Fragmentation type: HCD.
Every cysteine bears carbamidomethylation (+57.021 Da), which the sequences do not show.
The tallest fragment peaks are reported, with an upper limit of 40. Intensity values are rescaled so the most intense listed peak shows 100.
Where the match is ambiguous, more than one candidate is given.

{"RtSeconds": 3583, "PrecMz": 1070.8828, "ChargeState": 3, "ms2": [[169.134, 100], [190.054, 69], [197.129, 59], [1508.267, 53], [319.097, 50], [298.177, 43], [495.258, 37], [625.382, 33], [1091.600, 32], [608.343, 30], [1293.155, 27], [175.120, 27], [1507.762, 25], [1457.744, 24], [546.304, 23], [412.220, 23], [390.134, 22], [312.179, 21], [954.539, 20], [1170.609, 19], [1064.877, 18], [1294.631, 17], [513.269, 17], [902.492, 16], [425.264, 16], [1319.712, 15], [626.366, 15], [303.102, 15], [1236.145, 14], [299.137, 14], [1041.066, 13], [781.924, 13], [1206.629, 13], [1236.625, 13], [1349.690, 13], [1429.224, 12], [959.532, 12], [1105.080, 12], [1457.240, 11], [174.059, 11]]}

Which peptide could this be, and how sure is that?
PVTGGTINMMEYLLQGSVLDHSLESLIHR
Probability correct: 0.99

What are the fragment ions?
a2 at 169.13, y1 at 175.12, b2 at 197.13, b3 at 298.18, y2 at 312.18, b5 at 412.22, y3 at 425.26, b6-H2O at 495.26, b6 at 513.27, y9++ at 546.30, b7-H2O at 608.34, y5 at 625.38, y14++ at 781.92, y16++ at 902.49, y8 at 954.54, parent-H2O+++ at 1064.88, y9 at 1091.60, y19++ at 1105.08, y20++ at 1170.61, y10 at 1206.63, y22++ at 1293.16, y11 at 1319.71, y23++ at 1349.69, y26++ at 1457.24, y26++ iso1 at 1457.74, y27++ at 1507.76, y27++ iso1 at 1508.27

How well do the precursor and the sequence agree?
The deviation from the calculated m/z of 1070.8810 is +1.6 ppm.

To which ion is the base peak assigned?
The m/z 169.134 peak is a2, meaning the first 2 residues (PV), charge 1+, minus CO.

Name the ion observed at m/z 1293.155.
The peak at m/z 1293.155 is y22++: the last 22 residues (NMMEYLLQGSVLDHSLESLIHR), charge 2+.